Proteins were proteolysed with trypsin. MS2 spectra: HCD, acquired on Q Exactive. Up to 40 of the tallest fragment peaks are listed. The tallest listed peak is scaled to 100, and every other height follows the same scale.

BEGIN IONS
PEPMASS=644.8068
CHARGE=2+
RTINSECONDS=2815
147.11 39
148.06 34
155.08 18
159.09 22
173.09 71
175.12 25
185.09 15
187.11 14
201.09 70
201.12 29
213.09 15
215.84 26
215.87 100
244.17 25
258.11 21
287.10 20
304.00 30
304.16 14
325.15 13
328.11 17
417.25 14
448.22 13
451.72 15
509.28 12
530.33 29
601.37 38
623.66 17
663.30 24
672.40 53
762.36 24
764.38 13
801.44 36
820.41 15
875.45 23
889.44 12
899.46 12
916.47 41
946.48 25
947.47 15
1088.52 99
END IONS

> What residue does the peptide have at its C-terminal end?
R (arginine).

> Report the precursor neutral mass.
Using (m/z − 1.00728) × 2, the mass is 1287.599 Da.

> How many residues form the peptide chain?
12 residues in total.

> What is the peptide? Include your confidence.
{"AEGDDEAALLER": "99%"}

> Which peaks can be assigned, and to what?
175.12 is y1, 304.16 is y2, 417.25 is y3, 530.33 is y4, 601.37 is y5, 672.40 is y6, 801.44 is y7, 916.47 is y8, 1088.52 is y10, 201.09 is b2, 258.11 is b3, 173.09 is a2

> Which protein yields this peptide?
L-caldesmon (Q8HYY3), residues 88 to 99; it is shared, with other genes numbering 2.

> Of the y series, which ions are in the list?
y1, y2, y3, y4, y5, y6, y7, y8 and y10.

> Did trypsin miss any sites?
No, none.

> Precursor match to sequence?
The error is +3.7 ppm, given a calculated m/z of 644.8044.